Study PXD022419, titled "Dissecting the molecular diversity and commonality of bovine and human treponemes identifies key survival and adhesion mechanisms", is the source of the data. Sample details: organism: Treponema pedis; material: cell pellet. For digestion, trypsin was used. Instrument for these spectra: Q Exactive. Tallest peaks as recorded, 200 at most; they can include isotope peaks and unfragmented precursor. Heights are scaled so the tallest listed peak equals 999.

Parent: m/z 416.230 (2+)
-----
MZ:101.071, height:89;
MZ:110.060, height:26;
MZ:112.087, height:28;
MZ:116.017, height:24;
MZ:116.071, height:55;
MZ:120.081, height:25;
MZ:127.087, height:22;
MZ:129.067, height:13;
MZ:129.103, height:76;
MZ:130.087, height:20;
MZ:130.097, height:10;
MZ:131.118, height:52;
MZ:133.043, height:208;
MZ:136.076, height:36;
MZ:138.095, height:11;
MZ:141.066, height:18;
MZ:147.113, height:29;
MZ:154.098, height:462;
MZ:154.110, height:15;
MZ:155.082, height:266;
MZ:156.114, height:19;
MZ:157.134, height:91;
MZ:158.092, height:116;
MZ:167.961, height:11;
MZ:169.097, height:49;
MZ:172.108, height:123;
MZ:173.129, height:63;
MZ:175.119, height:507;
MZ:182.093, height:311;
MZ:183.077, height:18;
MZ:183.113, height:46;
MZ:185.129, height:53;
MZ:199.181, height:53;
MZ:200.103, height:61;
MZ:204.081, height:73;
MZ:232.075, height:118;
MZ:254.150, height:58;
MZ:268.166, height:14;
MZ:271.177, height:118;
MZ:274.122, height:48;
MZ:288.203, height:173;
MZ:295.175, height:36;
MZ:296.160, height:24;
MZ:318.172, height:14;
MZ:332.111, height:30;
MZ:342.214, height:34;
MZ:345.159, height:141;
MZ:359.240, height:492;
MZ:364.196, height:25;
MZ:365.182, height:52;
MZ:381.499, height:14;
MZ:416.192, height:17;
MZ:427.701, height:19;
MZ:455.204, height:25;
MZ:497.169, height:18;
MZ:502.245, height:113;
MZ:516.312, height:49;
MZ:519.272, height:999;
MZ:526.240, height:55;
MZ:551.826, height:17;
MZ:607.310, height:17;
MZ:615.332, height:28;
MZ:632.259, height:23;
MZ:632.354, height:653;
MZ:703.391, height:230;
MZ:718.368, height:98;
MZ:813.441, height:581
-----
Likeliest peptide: QAIC[Carbamidomethyl]ALR (50%) or QALC[Carbamidomethyl]ALR (50%)
These differ only by I and L, which have the same mass.
Precursor neutral mass: 830.445 Da
Identified fragments (top candidate): {"101.071": "a1", "112.087": "imm. R-NH3", "133.043": "imm. C(cam)", "157.134": "internal AI-CO", "158.092": "y1-NH3", "172.108": "a2", "175.119": "y1", "182.093": "b2-H2O", "183.077": "b2-NH3", "185.129": "internal AI", "200.103": "b2", "204.081": "internal C[Carbamidomethyl]A-CO", "232.075": "internal C[Carbamidomethyl]A", "271.177": "y2-NH3", "274.122": "internal IC[Carbamidomethyl]", "288.203": "y2", "295.175": "b3-H2O", "296.160": "b3-NH3", "342.214": "y3-NH3", "345.159": "internal AIC[Carbamidomethyl]", "359.240": "y3", "455.204": "b4-H2O", "502.245": "y4-NH3", "519.272": "y4", "526.240": "b5-H2O", "615.332": "y5-NH3", "632.354": "y5", "703.391": "y6"}